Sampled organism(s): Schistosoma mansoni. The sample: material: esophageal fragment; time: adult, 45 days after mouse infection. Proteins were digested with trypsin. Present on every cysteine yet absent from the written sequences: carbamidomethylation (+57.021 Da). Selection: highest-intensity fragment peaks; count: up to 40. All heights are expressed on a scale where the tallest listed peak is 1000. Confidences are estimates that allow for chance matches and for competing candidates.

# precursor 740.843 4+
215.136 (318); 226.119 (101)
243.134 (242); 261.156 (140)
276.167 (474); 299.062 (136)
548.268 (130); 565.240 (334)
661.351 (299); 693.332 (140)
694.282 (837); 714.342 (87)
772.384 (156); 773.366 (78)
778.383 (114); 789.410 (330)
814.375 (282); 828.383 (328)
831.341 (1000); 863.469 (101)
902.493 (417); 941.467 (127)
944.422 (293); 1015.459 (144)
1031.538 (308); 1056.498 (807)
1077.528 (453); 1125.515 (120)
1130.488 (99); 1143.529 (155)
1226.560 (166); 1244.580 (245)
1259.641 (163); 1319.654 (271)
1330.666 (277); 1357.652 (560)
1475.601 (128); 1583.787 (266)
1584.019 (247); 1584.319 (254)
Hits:
- LEAERDNLDSTLKDTEDALHECETR (confidence 0.99)
Molecular formula: C119H194N36O50S | Calculated monoisotopic mass: 2959.3465 Da | Explained intensity: 58% | Bonds covered: 16 of 24 | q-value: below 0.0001 | From protein: Paramyosin (A0A3Q0KEE5)
Labelled peaks:
y_6+ 831.34
y_5+ 694.28
b_9+ 1056.50
b_12+ 1357.65
y_2+ 276.17
y_4+ 565.24
b_7+ 828.38
a_2+ 215.14
y_7+ 944.42
b_11+ 1244.58
b_2+ 243.13
b_11-H2O+ 1226.56
b_10+ 1143.53
y_8+ 1015.46
y_12+ 1475.60
b_8+ 941.47
b_10-H2O+ 1125.52
y_9+ 1130.49
b_6+ 714.34
Another precursor seems to contribute: KRYESNIADLEIQLDTANK, 3+, precursor 741.05. Ions: y_2+ 261.16, y_5+ 548.27, y_6+ 661.35, b_6+ 778.38, y_7+ 789.41, y_8+ 902.49, y_9+ 1031.54, b_9+ 1077.53, y_11+ 1259.64, b_11+ 1319.65